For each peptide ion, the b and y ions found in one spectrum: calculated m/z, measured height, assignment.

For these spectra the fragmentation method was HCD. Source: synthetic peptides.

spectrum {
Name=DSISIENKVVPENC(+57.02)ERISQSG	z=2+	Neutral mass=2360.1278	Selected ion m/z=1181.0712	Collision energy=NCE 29
- 316.150 <5%> b3+
- 403.182 <10%> b4+
- 516.266 <3%> b5+
- 645.309 <5%> b6+
- 759.352 <5%> b7+
- 801.899 <3%> y14++
- 858.920 <10%> y15++
- 887.447 <8%> b8+
- 923.442 <5%> y16++
- 936.420 <5%> y8+
- 986.515 <41%> b9+
- 992.494 <8%> b17++
- 1023.500 <10%> y18++
- 1036.010 <3%> b18++
- 1050.463 <8%> y9+
- 1085.584 <49%> b10+
- 1100.039 <5%> b19++
- 1123.558 <18%> y20++
- 1143.555 <3%> b20++
- 1276.559 <100%> y11+
- 1375.627 <31%> y12+
- 1474.695 <8%> y13+
}

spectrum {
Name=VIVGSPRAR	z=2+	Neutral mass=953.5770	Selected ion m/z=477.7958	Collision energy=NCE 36
- 175.119 <25%> y1+
- 213.160 <85%> b2+
- 246.156 <8%> y2+
- 250.159 <6%> y4++
- 293.675 <4%> y5++
- 312.228 <2%> b3+
- 322.185 <9%> y6++
- 369.250 <2%> b4+
- 371.720 <56%> y7++
- 428.262 <66%> y8++
- 499.310 <16%> y4+
- 586.342 <47%> y5+
- 643.363 <64%> y6+
- 709.436 <6%> b7+
- 742.432 <100%> y7+
- 780.473 <4%> b8+
- 855.516 <9%> y8+
}

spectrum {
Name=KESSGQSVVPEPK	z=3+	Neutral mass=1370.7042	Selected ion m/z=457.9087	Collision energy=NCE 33
- 147.113 <7%> y1+
- 187.108 <4%> y3++
- 235.634 <9%> y4++
- 244.166 <100%> y2+
- 258.145 <3%> b2+
- 285.168 <2%> y5++
- 309.148 <2%> b6++
- 345.177 <3%> b3+
- 352.664 <4%> b7++
- 373.208 <3%> y3+
- 432.209 <4%> b4+
- 470.261 <72%> y4+
- 489.230 <9%> b5+
- 569.329 <40%> y5+
- 617.289 <14%> b6+
- 668.398 <6%> y6+
- 704.321 <21%> b7+
- 755.430 <12%> y7+
- 803.389 <16%> b8+
}

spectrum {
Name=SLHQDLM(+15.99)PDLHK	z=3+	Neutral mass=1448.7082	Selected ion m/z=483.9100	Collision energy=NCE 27
- 147.113 <3%> y1+
- 201.123 <3%> b2+
- 284.172 <8%> y2+
- 291.138 <5%> b5++
- 305.171 <16%> y5++
- 338.182 <6%> b3+
- 347.680 <10%> b6++
- 378.689 <6%> y6++
- 397.256 <13%> y3+
- 421.197 <8%> b7++
- 435.231 <7%> y7++
- 466.241 <3%> b4+
- 512.283 <5%> y4+
- 556.774 <2%> y9++
- 581.268 <24%> b5+
- 609.336 <100%> y5+
- 625.303 <10%> y10++
- 694.352 <50%> b6+
- 756.371 <5%> y6+
- 841.387 <5%> b7+
}

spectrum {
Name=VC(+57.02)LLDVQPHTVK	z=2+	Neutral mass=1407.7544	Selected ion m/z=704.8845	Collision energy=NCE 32
- 147.113 <20%> y1+
- 246.181 <5%> y2+
- 260.106 <100%> b2+
- 347.229 <16%> y3+
- 373.190 <45%> b3+
- 484.288 <9%> y4+
- 486.274 <4%> b4+
- 581.341 <74%> y5+
- 601.301 <11%> b5+
- 655.350 <10%> y11++
- 700.370 <5%> b6+
- 709.399 <10%> y6+
- 808.468 <24%> y7+
- 923.495 <62%> y8+
- 1036.579 <60%> y9+
- 1149.663 <52%> y10+
- 1163.588 <9%> b10+
- 1309.693 <4%> y11+
}

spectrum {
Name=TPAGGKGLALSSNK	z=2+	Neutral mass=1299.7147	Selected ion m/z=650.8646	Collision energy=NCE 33
- 147.113 <19%> y1+
- 199.108 <31%> b2+
- 261.156 <22%> y2+
- 270.145 <20%> b3+
- 327.166 <10%> b4+
- 348.188 <18%> y3+
- 384.188 <6%> b5+
- 435.220 <32%> y4+
- 459.274 <2%> y9++
- 487.785 <2%> y10++
- 512.283 <15%> b6+
- 516.296 <19%> y11++
- 548.304 <15%> y5+
- 551.814 <29%> y12++
- 569.304 <5%> b7+
- 577.812 <2%> b13++
- 600.341 <100%> y13++
- 619.341 <20%> y6+
- 682.388 <9%> b8+
- 732.425 <5%> y7+
- 753.425 <12%> b9+
- 789.446 <42%> y8+
- 866.509 <14%> b10+
- 917.541 <11%> y9+
- 953.541 <6%> b11+
- 974.563 <14%> y10+
- 1031.584 <38%> y11+
- 1040.573 <6%> b12+
- 1102.621 <41%> y12+
- 1154.616 <5%> b13+
- 1199.674 <3%> y13+
}

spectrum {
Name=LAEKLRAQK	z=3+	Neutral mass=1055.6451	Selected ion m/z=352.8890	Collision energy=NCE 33
- 147.113 <24%> y1+
- 185.128 <11%> b2+
- 275.171 <3%> y2+
- 308.200 <8%> y5++
- 346.208 <9%> y3+
- 372.248 <33%> y6++
- 436.769 <19%> y7++
- 442.266 <4%> b4+
- 472.288 <40%> y8++
- 502.310 <26%> y4+
- 615.394 <100%> y5+
- 743.489 <59%> y6+
- 872.531 <8%> y7+
}

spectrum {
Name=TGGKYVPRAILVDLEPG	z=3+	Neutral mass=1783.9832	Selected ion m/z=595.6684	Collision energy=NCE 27
- 173.092 <100%> y2+
- 344.193 <2%> b4+
- 507.256 <2%> b5+
- 522.303 <2%> b10++
- 578.846 <5%> b11++
- 606.325 <4%> b6+
- 628.380 <7%> b12++
- 685.893 <33%> b13++
- 742.435 <20%> b14++
- 806.956 <49%> b15++
- 1370.779 <1%> b13+
}

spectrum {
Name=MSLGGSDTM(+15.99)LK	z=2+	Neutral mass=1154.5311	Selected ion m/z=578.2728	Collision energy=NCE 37
- 147.113 <22%> y1+
- 219.080 <53%> b2+
- 260.197 <19%> y2+
- 332.164 <5%> b3+
- 407.232 <16%> y3+
- 508.280 <23%> y4+
- 623.307 <4%> y5+
- 710.339 <9%> y6+
- 767.360 <26%> y7+
- 824.382 <100%> y8+
- 937.466 <14%> y9+
- 1024.498 <15%> y10+
}

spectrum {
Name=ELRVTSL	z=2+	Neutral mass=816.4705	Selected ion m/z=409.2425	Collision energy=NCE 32
- 132.102 <2%> y1+
- 243.134 <13%> b2+
- 399.235 <6%> b3+
- 498.303 <1%> b4+
- 575.351 <100%> y5+
- 599.351 <6%> b5+
- 686.383 <15%> b6+
}

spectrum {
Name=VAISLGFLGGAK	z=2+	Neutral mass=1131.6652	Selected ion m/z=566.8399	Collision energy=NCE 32
- 147.113 <4%> y1+
- 171.113 <100%> b2+
- 218.150 <4%> y2+
- 275.171 <12%> y3+
- 284.197 <18%> b3+
- 332.193 <42%> y4+
- 371.229 <23%> b4+
- 381.729 <5%> y8++
- 445.277 <23%> y5+
- 481.787 <2%> y10++
- 484.313 <1%> b5+
- 592.345 <14%> y6+
- 649.367 <90%> y7+
- 762.451 <39%> y8+
- 849.483 <99%> y9+
- 962.567 <34%> y10+
- 1033.604 <14%> y11+
}

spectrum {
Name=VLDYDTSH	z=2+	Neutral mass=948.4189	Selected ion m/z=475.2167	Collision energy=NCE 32
- 156.077 <100%> y1+
- 213.160 <30%> b2+
- 243.109 <56%> y2+
- 328.187 <12%> b3+
- 344.156 <30%> y3+
- 459.183 <28%> y4+
- 622.247 <48%> y5+
- 737.274 <97%> y6+
- 850.358 <34%> y7+
}

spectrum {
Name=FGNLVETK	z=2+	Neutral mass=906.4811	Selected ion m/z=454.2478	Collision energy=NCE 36
- 147.113 <32%> y1+
- 205.097 <50%> b2+
- 248.160 <100%> y2+
- 319.140 <35%> b3+
- 377.203 <43%> y3+
- 432.224 <2%> b4+
- 476.271 <51%> y4+
- 589.356 <21%> y5+
- 703.398 <14%> y6+
- 760.420 <47%> y7+
}

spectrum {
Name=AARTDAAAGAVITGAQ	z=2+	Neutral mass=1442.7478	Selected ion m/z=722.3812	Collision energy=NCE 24
- 147.076 <27%> y1+
- 218.114 <9%> y2+
- 275.135 <14%> y3+
- 299.183 <3%> b3+
- 376.183 <44%> y4+
- 393.199 <4%> b9++
- 428.717 <34%> b10++
- 478.251 <88%> b11++
- 489.267 <23%> y5+
- 515.257 <3%> b5+
- 534.793 <61%> b12++
- 585.317 <58%> b13++
- 586.294 <8%> b6+
- 588.335 <8%> y6+
- 613.828 <39%> b14++
- 649.347 <57%> b15++
- 657.331 <21%> b7+
- 716.394 <3%> y8+
- 728.369 <20%> b8+
- 785.390 <9%> b9+
- 787.431 <3%> y9+
- 856.427 <49%> b10+
- 858.468 <2%> y10+
- 955.496 <98%> b11+
- 1068.580 <100%> b12+
- 1169.627 <30%> b13+
- 1226.649 <12%> b14+
- 1297.686 <18%> b15+
}